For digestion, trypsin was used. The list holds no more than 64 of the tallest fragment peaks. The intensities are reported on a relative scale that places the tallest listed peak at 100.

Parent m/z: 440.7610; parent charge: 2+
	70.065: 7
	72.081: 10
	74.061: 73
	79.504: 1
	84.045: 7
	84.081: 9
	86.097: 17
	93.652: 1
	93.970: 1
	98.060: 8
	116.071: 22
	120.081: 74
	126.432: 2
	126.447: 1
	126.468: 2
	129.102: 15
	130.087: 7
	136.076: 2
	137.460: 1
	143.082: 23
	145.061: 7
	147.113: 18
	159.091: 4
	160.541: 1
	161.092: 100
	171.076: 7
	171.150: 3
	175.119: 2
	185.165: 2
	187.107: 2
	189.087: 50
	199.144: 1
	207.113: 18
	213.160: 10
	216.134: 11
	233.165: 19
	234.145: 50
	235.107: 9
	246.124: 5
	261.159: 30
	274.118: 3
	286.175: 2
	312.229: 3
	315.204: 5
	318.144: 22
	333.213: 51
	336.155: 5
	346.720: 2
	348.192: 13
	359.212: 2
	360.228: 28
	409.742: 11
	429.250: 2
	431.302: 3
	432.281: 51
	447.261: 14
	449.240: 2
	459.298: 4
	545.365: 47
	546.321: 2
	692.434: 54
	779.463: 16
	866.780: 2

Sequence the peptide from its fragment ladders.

The neutral mass calculated from the precursor m/z 440.7610 and charge 2+ is 879.507 Da.

Reading from the C-terminal end, the y series starts at water plus a proton (19.018):
y1 147.113: +128.095 = K
y2 234.145: +87.032 = S
y3 333.213: +99.068 = V
y4 432.281: +99.068 = V
y5 545.365: +113.084 = L/I
y6 692.434: +147.069 = F
y7 779.463: +87.029 = S
What is left from the last y ion to MH+: 101.05 = T

b ions in order from the N-terminus, measured from a proton (1.007):
b2 189.087: +188.080 = possibly G + M, or S + T (order not shown)
b3 336.155: +147.068 = F
b4 449.240: +113.085 = L/I

The matched peptide is TSFLVVSK, calculated mass 879.507 Da. The ladders do not distinguish L from I.

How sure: very strong, 99%
Peak annotations: y1 = 147.113, y2 = 234.145, y3 = 333.213, y4 = 432.281, y5 = 545.365, y6 = 692.434, y6++ = 346.720, y7 = 779.463, b2 = 189.087, b3 = 336.155, b4 = 449.240, y1-H2O = 129.102, y1-NH3 = 130.087, y2-H2O = 216.134, y3-H2O = 315.204, b2-H2O = 171.076, b3-H2O = 318.144, a1 = 74.061, a2 = 161.092, int VV-CO = 171.150, int LV-CO = 185.165, int VS = 187.107, int VV = 199.144, int SF-CO = 207.113, int LV = 213.160, int FL-CO = 233.165, int SF = 235.107, int FL = 261.159, int VVS = 286.175, int LVV = 312.229, int SFL = 348.192, int FLV = 360.228, int SFLV = 447.261, int FLVV = 459.298, immonium V = 72.081, immonium K-NH3 = 84.081, immonium L/I = 86.097, immonium F = 120.081